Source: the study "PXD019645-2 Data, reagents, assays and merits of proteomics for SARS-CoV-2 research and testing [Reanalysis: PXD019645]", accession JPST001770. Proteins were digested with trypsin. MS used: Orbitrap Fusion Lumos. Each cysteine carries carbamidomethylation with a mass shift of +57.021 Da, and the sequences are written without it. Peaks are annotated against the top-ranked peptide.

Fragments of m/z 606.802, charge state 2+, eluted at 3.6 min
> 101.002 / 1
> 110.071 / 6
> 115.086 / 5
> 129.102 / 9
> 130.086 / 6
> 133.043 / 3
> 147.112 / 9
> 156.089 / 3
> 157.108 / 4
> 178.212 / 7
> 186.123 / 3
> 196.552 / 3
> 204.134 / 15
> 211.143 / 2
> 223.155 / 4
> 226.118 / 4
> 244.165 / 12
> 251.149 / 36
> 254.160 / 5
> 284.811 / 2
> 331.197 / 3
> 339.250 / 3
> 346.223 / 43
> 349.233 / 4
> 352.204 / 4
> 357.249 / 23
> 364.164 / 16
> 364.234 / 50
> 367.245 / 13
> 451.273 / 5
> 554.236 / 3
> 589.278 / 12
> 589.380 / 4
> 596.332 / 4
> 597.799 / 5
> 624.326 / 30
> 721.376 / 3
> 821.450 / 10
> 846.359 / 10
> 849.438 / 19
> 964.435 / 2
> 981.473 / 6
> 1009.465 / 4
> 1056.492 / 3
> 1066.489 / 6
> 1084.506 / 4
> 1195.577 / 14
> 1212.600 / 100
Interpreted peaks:
147.112 y1 +K
204.134 y2 +G
364.164 y3 +C
589.278 y5 +PQ
846.359 y7 +PC
1056.492 y9 +PL
254.160 b2 +RP
367.245 b3 +L
624.326 b5 +PC
721.376 b6 +P
849.438 b7 +Q
1009.465 b8 +C
1066.489 b9 +G
129.102 y1-18
130.086 y1-17
186.123 y2-18
349.233 b3-18
339.250 a3
596.332 a5
981.473 a8
597.799 precursor-18^2
1212.600 precursor
133.043 Imm-C(cam)
Best match: RPLPCPQCGK
Estimated probability: 99%
Other contenders: none in contention
Molecular formula: C50H85N17O14S2 | Bonds covered: 8 of 9 | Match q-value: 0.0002 | Order not fixed by the main ion series: P4-C5